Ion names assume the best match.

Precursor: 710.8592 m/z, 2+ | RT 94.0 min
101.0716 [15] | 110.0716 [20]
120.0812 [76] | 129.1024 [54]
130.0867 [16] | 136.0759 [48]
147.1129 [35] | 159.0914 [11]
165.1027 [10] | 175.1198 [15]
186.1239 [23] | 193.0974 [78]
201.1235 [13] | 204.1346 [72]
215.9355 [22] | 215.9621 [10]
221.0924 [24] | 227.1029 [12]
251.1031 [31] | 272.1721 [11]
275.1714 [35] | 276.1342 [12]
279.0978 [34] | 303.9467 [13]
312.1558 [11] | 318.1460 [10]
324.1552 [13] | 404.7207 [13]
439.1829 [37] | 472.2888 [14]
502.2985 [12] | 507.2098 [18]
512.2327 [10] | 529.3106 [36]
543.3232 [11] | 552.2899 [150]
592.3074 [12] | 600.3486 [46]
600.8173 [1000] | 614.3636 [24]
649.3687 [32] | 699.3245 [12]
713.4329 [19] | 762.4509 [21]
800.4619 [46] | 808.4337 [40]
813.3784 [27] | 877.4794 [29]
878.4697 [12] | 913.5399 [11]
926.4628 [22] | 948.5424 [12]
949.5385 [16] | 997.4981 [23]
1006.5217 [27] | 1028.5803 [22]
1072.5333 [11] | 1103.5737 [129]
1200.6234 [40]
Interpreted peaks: 147.1129 (y1), 204.1346 (y2), 275.1714 (y3), 502.2985 (y5), 649.3687 (y6), 762.4509 (y7), 877.4794 (y8), 1006.5217 (y9), 1103.5737 (y10), 552.2899 (y10 2+), 1200.6234 (y11), 600.8173 (y11 2+), 221.0924 (b2), 318.1460 (b3), 129.1024 (y1-H2O), 130.0867 (y1-NH3), 186.1239 (y2-H2O), 592.3074 (y11-NH3 2+), 193.0974 (a2), 227.1029 (int. PE), 324.1552 (int. PPE), 439.1829 (int. PPED), 120.0812 (imm F), 136.0759 (imm Y)
Putative peptide: GYPPEDIFNLAGK [very high, 99%]
Formula: C66H97N15O20
Mass error: +0.3 ppm
Intensity explained: 75%
Backbone bonds with an ion: 10 of 12
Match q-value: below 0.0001
Organism: Mus musculus
Order not shown by the fragments: G1-Y2, N9-L10

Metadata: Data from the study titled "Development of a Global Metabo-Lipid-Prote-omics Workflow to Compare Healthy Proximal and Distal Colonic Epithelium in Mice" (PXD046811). The biological material was derived from Mus musculus. Proteolysis was carried out with trypsin. The instrument was Q Exactive HF-X, and the fragmentation method was HCD.